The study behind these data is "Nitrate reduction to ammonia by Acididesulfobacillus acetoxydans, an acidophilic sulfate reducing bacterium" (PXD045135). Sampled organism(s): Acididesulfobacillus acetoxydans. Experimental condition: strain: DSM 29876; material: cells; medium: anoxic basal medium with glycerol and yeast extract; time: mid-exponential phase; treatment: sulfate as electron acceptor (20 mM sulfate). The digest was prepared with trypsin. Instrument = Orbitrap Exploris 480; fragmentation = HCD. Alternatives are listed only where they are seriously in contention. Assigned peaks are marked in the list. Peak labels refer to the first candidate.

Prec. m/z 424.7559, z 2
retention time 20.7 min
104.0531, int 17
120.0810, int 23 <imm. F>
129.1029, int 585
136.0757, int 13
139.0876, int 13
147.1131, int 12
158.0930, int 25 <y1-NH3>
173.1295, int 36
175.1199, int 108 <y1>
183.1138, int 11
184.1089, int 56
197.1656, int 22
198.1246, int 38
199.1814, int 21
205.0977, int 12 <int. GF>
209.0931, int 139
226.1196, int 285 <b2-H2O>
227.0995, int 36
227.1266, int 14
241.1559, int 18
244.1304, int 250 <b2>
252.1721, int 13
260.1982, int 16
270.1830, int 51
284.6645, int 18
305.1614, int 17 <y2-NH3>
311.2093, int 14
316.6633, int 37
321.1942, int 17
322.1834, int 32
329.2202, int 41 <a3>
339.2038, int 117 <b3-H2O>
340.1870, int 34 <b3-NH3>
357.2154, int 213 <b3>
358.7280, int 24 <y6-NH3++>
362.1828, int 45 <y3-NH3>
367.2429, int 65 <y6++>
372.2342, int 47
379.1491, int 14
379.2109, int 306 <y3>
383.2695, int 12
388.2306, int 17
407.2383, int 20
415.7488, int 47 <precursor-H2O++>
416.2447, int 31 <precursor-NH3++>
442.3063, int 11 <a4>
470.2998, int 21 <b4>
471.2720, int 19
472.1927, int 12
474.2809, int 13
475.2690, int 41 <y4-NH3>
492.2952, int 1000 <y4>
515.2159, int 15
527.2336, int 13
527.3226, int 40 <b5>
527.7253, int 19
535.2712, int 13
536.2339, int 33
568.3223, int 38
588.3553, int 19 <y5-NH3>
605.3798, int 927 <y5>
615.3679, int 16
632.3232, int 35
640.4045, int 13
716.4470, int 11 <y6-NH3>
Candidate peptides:
  DKIIGFR, probability 99%
Modified residues: none; Chemical formula: C39H65N11O10; Calculated mass: 847.4916 Da; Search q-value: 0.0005; Protein match: Thioredoxin (DEACI_2381, A0A8S0WP64); Precursor neutral mass: 847.497 Da; Specificity: one end was not made by the enzyme; Order not fixed by the main ion series: none